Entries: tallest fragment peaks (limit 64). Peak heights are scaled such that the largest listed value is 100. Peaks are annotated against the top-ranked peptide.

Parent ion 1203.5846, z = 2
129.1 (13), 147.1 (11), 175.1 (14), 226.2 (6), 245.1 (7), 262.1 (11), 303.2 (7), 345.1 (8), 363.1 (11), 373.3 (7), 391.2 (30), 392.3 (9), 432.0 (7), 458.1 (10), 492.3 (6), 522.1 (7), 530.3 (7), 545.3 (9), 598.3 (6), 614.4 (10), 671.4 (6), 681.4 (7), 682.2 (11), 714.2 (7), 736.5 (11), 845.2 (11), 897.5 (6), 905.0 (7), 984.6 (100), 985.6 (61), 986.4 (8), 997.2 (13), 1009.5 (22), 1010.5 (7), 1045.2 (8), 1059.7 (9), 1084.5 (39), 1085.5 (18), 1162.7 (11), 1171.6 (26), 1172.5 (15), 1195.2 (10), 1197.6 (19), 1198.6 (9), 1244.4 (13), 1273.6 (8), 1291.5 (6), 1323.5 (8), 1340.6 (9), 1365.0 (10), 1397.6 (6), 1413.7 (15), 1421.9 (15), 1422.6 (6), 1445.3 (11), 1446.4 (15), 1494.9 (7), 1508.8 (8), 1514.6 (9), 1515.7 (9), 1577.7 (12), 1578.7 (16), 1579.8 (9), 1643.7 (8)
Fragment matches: 175.1 y1, 245.1 b2-NH3, 262.1 b2, 303.2 y2, 345.1 b3-H2O, 363.1 b3, 458.1 b4-H2O, 545.3 y4, 682.2 y5, 1084.5 y9, 1085.5 y9 M+1, 1197.6 y10, 1198.6 y10 M+1, 1413.7 y12, 1514.6 y13, 1515.7 y13 M+1, 1643.7 y14
Proposed peptide: M[Oxidation]NTISSLETTDLPAAYHIEQR (prob. 0.99)
Modified residues: oxidation on M1
Elemental formula: C102H164N28O37S
Monoisotopic mass: 2405.1533 Da
Error: +0.6 ppm
Explained intensity: 25%
Bonds covered: 11 of 20
Measured neutral mass: 2405.155 Da

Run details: Digested with trypsin. Instrument and fragmentation method: Orbitrap Fusion, HCD. Fragment masses are of low resolution, good to about 0.5 m/z.